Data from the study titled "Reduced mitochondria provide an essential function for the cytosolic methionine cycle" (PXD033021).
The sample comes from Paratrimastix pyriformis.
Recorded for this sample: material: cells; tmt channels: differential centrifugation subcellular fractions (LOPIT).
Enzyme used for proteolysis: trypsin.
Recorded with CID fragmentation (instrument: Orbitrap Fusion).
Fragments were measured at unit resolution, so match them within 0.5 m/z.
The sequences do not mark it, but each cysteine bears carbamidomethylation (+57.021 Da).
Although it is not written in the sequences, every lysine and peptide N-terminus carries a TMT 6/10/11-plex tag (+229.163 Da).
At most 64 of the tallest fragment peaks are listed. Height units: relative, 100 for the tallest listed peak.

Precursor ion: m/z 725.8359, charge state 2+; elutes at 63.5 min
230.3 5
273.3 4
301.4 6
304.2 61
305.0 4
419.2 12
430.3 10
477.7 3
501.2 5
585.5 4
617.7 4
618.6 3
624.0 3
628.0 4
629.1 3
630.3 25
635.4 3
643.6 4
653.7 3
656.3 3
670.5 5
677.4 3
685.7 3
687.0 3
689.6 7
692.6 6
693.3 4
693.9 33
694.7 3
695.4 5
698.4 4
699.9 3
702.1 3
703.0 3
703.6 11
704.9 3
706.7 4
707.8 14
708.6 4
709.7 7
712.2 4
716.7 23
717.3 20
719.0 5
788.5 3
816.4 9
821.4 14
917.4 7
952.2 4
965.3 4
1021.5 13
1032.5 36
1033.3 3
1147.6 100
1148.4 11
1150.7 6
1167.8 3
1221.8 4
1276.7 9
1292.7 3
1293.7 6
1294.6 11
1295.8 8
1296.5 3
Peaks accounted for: y2+ +ER = 304.2 | y3+ +D = 419.2 | y5+ +TD = 635.4 | y6+ +W = 821.4 | y8+ +AE = 1021.5 | b1+ +A = 301.4 | b2+ +E = 430.3 | b3+ +A = 501.2 | b4+ +E = 630.3 | b5+ +W = 816.4 | b6+ +T = 917.4 | b7+ +D = 1032.5 | b8+ +D = 1147.6 | b9+ +E = 1276.7 | a1+ = 273.3 | precursor-H2O++ = 716.7 | b7+ M+1 = 1033.3
Assignment: AEAEWTDDER
Posterior probability: 0.99
Other possibilities: nothing close
Theoretical neutral mass: 1449.6575 Da; Matched intensity: 56%; Protein match: ERAP1-like C-terminal domain (PAPYR_6644, A0ABQ8UEW7); Protein's organism: Paratrimastix pyriformis